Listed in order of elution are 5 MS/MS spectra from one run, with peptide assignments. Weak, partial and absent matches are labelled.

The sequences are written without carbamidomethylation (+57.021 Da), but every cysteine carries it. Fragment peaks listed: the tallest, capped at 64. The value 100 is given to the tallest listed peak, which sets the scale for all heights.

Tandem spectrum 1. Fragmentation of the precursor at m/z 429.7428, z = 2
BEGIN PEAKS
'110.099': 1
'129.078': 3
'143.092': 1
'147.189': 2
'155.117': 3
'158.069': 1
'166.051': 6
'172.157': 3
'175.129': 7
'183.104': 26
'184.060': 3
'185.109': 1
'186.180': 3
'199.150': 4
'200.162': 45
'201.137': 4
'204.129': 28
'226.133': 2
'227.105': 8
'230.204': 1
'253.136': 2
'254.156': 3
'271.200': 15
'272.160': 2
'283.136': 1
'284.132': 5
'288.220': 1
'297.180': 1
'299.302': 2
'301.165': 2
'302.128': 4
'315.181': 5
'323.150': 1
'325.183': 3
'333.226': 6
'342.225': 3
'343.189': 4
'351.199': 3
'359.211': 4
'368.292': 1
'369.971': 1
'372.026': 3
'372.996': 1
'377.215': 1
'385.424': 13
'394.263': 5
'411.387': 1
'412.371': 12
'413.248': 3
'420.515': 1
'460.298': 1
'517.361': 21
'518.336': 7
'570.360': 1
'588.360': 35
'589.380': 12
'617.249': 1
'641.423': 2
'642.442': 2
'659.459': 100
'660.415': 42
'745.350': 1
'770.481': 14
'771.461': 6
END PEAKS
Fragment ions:
| m/z | ion |
|---|---|
| 413.248 | y4-NH3+ |
Putative IDs:
1. AQAASAALR (confidence 0.60)

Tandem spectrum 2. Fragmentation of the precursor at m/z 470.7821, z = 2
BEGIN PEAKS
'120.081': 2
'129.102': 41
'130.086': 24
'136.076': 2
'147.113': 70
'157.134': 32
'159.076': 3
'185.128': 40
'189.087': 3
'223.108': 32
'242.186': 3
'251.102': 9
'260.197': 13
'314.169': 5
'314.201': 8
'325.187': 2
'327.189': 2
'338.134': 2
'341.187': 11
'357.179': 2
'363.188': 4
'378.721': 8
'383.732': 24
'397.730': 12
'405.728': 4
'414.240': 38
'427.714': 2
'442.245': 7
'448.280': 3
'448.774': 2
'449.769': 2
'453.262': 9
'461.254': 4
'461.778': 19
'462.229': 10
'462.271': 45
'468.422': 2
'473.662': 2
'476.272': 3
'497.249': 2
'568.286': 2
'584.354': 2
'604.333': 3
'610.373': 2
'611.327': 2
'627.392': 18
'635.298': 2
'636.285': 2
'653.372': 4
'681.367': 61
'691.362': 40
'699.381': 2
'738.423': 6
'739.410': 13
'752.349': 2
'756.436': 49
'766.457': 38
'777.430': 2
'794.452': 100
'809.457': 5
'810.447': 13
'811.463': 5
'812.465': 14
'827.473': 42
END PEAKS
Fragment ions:
| m/z | ion |
|---|---|
| 147.113 | y1+ +K |
| 260.197 | y2+ +I |
| 627.392 | y5+ +RPN |
| 314.201 | y5++ |
| 756.436 | y6+ +E |
| 378.721 | y6++ |
| 827.473 | y7+ +A |
| 414.240 | y7++ |
| 185.128 | b2+ +LA |
| 314.169 | b3+ +E |
| 681.367 | b6+ +RPN |
| 341.187 | b6++ |
| 794.452 | b7+ +I |
| 397.730 | b7++ |
| 129.102 | y1-H2O+ |
| 130.086 | y1-NH3+ |
| 242.186 | y2-H2O+ |
| 738.423 | y6-H2O+ |
| 739.410 | y6-NH3+ |
| 809.457 | y7-H2O+ |
| 810.447 | y7-NH3+ |
| 405.728 | y7-NH3++ |
| 777.430 | b7-NH3+ |
| 157.134 | a2+ |
| 653.372 | a6+ |
| 766.457 | a7+ |
| 461.778 | prec-H2O++ |
| 462.271 | prec-NH3++ |
| 325.187 | internal PNI |
| 497.249 | internal ERPN |
Putative IDs:
1. LAERPNIK (confidence 0.95)
Bond coverage: 5 of 7

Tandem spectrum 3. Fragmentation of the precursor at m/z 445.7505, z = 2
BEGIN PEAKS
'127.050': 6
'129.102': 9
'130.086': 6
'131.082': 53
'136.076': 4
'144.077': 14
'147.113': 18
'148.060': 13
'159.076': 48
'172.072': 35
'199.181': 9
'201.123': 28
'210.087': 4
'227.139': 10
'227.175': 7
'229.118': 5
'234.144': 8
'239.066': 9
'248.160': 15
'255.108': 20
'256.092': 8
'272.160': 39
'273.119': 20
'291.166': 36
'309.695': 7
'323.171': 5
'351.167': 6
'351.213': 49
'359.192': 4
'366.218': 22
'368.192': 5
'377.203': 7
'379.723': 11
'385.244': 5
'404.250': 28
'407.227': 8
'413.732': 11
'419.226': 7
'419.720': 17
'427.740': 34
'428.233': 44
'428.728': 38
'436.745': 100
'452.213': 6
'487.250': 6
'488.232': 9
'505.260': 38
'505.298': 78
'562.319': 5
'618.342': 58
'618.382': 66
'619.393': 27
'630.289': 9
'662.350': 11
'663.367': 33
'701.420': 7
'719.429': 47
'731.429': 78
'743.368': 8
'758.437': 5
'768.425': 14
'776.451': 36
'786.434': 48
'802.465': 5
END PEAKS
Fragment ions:
| m/z | ion |
|---|---|
| 147.113 | y1+ +K |
| 234.144 | y2+ +S |
| 291.166 | y3+ +G |
| 404.250 | y4+ +I |
| 505.298 | y5+ +T |
| 618.382 | y6+ +L |
| 309.695 | y6++ |
| 719.429 | y7+ +T |
| 776.451 | y8+ +G |
| 172.072 | b2+ +NG |
| 273.119 | b3+ +T |
| 487.250 | b5+ +LT |
| 129.102 | y1-H2O+ |
| 130.086 | y1-NH3+ |
| 701.420 | y7-H2O+ |
| 351.213 | y7-H2O++ |
| 758.437 | y8-H2O+ |
| 379.723 | y8-H2O++ |
| 255.108 | b3-H2O+ |
| 256.092 | b3-NH3+ |
| 368.192 | b4-H2O+ |
| 144.077 | a2+ |
| 436.745 | prec-H2O++ |
| 131.082 | internal GT-CO |
| 159.076 | internal GT |
| 272.160 | internal GTL |
| 359.192 | internal TIGS |
| 385.244 | internal LTIG |
Putative IDs:
1. NGTLTIGSK (confidence 0.99)
Bond coverage: 8 of 8

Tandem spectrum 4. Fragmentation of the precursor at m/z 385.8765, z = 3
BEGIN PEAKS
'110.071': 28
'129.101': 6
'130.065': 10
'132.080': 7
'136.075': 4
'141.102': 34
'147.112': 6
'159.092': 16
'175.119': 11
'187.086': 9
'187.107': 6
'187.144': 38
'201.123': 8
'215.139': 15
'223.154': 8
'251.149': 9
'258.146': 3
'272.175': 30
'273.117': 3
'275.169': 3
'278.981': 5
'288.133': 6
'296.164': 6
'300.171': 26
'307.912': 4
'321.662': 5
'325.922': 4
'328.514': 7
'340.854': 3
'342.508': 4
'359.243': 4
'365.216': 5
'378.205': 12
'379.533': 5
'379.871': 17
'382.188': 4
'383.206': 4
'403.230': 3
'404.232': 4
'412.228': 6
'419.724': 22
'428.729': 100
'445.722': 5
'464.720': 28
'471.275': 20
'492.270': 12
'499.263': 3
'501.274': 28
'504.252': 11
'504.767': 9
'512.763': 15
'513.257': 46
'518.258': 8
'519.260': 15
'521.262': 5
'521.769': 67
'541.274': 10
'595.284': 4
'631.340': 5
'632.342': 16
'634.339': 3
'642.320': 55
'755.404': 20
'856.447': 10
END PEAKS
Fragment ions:
| m/z | ion |
|---|---|
| 147.112 | y1+ +K |
| 275.169 | y2+ +Q |
| 412.228 | y3+ +H |
| 541.274 | y4+ +E |
| 642.320 | y5+ +T |
| 321.662 | y5++ |
| 755.404 | y6+ +L |
| 378.205 | y6++ |
| 856.447 | y7+ +T |
| 428.729 | y7++ |
| 521.769 | y8++ +W |
| 300.171 | b2+ +LW |
| 129.101 | y1-H2O+ |
| 258.146 | y2-NH3+ |
| 419.724 | y7-H2O++ |
| 512.763 | y8-H2O++ |
| 513.257 | y8-NH3++ |
| 383.206 | b3-H2O+ |
| 272.175 | a2+ |
| 379.871 | prec-H2O+++ |
| 187.144 | internal TL-CO |
| 215.139 | internal TL |
| 288.133 | internal WT |
| 110.071 | immonium H |
| 159.092 | immonium W |
Putative IDs:
1. LWTLTEHQK (confidence 0.99)
Bond coverage: 8 of 8

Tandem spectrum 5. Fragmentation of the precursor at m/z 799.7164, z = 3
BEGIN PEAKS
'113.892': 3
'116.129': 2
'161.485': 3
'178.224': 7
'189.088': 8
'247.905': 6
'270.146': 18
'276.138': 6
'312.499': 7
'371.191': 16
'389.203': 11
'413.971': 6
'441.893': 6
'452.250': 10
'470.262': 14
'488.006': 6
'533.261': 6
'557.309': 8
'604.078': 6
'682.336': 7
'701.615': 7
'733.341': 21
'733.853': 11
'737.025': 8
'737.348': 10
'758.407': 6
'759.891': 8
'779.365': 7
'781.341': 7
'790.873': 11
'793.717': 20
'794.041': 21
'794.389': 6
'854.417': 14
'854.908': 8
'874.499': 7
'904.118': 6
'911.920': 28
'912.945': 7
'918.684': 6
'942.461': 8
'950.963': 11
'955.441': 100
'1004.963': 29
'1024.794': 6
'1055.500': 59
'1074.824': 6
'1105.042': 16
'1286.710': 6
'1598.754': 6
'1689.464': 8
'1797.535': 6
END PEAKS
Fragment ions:
| m/z | ion |
|---|---|
| 733.341 | y12++ |
| 854.417 | y14++ +LE |
| 955.441 | y16++ +SD |
| 1004.963 | y17++ +V |
| 1055.500 | y18++ +T |
| 1105.042 | y19++ +V |
| 737.025 | y19+++ |
| 189.088 | b2+ +TS |
| 389.203 | b4+ +VT |
| 911.920 | b16++ |
| 557.309 | y5-H2O+ |
| 270.146 | b3-H2O+ |
| 371.191 | b4-H2O+ |
| 470.262 | b5-H2O+ |
| 793.717 | prec-H2O+++ |
| 794.041 | prec-NH3+++ |
Putative IDs:
1. TSVTVSDLEPHMNYTFTVEAR (confidence 0.90)
Bond coverage: 7 of 20

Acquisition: Conditions of this sample: run type: standard. Fragmentation technique: HCD. Origin: chemical peptide synthesis.